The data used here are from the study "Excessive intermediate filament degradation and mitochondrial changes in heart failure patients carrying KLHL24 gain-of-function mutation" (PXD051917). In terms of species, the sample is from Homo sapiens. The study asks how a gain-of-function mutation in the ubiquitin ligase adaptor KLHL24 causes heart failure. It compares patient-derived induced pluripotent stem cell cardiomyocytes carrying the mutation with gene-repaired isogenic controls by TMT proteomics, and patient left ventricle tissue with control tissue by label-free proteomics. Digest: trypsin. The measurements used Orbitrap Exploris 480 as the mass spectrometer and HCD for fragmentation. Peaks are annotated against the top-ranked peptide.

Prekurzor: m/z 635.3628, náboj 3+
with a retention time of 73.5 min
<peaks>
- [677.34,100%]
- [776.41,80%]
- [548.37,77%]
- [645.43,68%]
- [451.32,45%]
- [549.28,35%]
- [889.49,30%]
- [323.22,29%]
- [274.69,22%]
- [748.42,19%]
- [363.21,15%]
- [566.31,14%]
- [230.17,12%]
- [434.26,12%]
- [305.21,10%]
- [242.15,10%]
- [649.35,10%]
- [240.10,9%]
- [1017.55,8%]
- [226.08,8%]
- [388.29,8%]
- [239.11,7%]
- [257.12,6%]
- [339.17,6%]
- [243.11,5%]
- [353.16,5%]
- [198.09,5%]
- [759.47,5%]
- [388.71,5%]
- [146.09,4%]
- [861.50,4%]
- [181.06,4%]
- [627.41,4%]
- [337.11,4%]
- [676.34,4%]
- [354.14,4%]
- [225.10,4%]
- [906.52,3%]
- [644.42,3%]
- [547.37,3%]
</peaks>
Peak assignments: 451.32: y1 +K[+304.2071], 548.37: y2 +P, 274.69: y2^2, 645.43: y3 +P, 323.22: y3^2, 759.47: y4 +N, 434.26: b1 +[+304.2071]-E, 549.28: b2 +D, 677.34: b3 +Q, 776.41: b4 +V, 889.49: b5 +L, 1017.55: b6 +Q, 627.41: y3-H2O, 649.35: a3, 748.42: a4, 861.50: a5, 242.15: internal-LQ, 243.11: internal-QN, 257.12: internal-QQ, 305.21: whole tag
Best candidate: [+304.2071]-EDQVLQQNPPK[+304.2071]
Conf.: 99%
Calculated monoisotopic mass: 1903.0660 Da; Mass error: +0.3 ppm; Cleavages seen: 10 of 10; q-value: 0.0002; Protein match: Myosin-6 (MYH6, P13533); Protein's organism: Homo sapiens; Order taken from the database: none